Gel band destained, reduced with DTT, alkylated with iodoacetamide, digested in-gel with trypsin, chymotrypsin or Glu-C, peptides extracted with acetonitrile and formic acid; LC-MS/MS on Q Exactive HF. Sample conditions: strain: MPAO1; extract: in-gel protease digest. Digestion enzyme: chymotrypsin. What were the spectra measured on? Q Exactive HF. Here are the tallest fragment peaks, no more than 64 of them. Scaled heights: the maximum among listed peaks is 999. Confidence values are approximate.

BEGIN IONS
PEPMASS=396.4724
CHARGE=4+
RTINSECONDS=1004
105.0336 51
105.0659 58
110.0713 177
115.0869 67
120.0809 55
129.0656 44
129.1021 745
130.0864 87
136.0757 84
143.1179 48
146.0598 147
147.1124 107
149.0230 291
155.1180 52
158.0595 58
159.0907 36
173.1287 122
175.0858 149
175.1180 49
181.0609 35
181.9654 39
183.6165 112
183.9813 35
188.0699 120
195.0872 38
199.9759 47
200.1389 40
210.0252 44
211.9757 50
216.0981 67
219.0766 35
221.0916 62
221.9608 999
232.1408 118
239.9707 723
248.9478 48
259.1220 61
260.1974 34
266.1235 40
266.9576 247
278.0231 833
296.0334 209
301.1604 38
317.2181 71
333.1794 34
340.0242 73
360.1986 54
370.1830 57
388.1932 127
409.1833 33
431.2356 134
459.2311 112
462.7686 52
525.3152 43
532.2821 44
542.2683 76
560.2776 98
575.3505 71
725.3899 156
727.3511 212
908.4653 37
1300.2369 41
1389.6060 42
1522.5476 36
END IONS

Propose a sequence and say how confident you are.
- RSGSATVAKAEAHGLK: 99%

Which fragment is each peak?
  147.1124 y1
  260.1974 y2
  317.2181 y3
  525.3152 y5
  725.3899 y7
  462.7686 y9²⁺
  301.1604 b3
  388.1932 b4
  459.2311 b5
  560.2776 b6
  129.1021 y1-H2O
  130.0864 y1-NH3
  370.1830 b4-H2O
  542.2683 b6-H2O
  360.1986 a4
  431.2356 a5
  532.2821 a6
  110.0713 imm. H

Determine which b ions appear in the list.
b3, b4, b5 and b6.

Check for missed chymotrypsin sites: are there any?
1, after L15.

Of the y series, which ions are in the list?
y1, y2, y3, y5, y7 and y9.

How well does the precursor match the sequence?
The error is +1.1 ppm relative to the theoretical m/z of 396.4720.